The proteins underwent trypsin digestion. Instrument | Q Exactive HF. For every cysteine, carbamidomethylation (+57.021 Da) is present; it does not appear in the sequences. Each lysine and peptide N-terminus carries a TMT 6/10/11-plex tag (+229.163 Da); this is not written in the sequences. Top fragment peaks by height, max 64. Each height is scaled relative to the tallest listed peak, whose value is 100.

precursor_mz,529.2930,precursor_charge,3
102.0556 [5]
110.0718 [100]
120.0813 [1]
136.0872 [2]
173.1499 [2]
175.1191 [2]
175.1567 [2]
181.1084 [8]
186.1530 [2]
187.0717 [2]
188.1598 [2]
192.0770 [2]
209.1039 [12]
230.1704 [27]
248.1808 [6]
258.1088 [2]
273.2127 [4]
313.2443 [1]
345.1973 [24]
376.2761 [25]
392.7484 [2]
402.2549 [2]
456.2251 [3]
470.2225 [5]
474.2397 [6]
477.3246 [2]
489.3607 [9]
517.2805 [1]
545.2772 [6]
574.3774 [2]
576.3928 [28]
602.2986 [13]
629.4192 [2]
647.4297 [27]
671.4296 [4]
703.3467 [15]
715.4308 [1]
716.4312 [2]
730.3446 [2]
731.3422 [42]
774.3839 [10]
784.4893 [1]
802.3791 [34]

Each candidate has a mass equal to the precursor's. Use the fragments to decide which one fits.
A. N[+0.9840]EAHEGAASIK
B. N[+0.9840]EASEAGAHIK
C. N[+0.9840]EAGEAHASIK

Pick C, N[+0.9840]EAGEAHASIK. In terms of matched b and y ions, the counts are 8 for A, 5 for B and 13 for C.

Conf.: 99%
Assigned peaks: 102.0556 -> Imm-E; 110.0718 -> Imm-H; 181.1084 -> int(AH-CO); 187.0717 -> int(GE); 209.1039 -> int(AH); 230.1704 -> whole tag; 258.1088 -> int(EAG); 345.1973 -> b1; 376.2761 -> y1; 392.7484 -> y5²⁺; 456.2251 -> b2-H2O; 470.2225 -> b7²⁺; 474.2397 -> b2; 489.3607 -> y2; 517.2805 -> a3; 545.2772 -> b3; 576.3928 -> y3; 602.2986 -> b4; 629.4192 -> y4-H2O; 647.4297 -> y4; 703.3467 -> a5; 731.3422 -> b5; 774.3839 -> a6; 784.4893 -> y5; 802.3791 -> b6